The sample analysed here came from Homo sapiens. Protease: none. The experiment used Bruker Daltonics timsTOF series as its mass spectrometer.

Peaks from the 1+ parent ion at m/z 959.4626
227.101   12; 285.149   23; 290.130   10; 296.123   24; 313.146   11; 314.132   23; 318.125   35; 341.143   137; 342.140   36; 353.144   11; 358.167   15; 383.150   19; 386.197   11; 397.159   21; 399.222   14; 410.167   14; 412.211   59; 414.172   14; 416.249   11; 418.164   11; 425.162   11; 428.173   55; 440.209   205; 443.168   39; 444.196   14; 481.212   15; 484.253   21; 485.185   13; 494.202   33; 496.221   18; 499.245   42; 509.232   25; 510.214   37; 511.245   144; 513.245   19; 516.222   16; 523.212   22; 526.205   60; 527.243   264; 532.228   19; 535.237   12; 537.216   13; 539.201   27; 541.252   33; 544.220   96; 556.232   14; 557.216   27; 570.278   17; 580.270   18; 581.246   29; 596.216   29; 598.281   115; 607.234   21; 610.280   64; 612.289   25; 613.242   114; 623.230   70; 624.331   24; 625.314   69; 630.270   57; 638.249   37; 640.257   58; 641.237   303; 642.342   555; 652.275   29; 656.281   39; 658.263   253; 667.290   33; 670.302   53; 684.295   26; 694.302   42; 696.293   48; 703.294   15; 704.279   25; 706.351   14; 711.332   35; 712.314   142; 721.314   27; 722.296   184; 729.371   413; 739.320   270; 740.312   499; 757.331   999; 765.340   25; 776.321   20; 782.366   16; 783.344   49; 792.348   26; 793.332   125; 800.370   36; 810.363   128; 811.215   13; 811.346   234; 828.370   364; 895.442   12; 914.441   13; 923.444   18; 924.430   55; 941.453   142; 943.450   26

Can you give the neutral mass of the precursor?
The neutral mass is 958.455 Da, from (m/z − 1.00728) × 1.

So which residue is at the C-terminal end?
Leucine or isoleucine (L/I).

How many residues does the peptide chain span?
Peptide length = 9 residues.

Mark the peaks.
416.249 [y4], 642.342 [y6], 729.371 [y7], 318.125 [b3], 544.220 [b5], 658.263 [b6], 757.331 [b7], 828.370 [b8], 399.222 [y4-NH3], 624.331 [y6-H2O], 625.314 [y6-NH3], 526.205 [b5-H2O], 640.257 [b6-H2O], 641.237 [b6-NH3], 739.320 [b7-H2O], 740.312 [b7-NH3], 810.363 [b8-H2O], 811.346 [b8-NH3], 290.130 [a3], 516.222 [a5], 630.270 [a6], 800.370 [a8], 941.453 [precursor-H2O], 227.101 [internal PE], 285.149 [internal NVA], 296.123 [internal ESP-H2O], 314.132 [internal ESP], 341.143 [internal PEN], 428.173 [internal SPEN], 440.209 [internal PENV], 443.168 [internal ESPE], 511.245 [internal PENVA], 342.140 [internal PEN 13C]

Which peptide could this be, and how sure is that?
TESPENVAL
Estimated confidence: very high, 99%

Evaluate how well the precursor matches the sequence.
We calculate m/z 959.4680, so the error is -5.6 ppm.

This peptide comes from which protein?
U3 small nucleolar RNA-associated protein 25 homolog (UTP25, Q68CQ4), residues 125 to 133.

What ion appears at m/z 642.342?
The m/z 642.342 peak is y6, meaning the last 6 residues (PENVAL), charge 1+.

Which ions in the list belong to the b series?
b3, b5, b6, b7 and b8.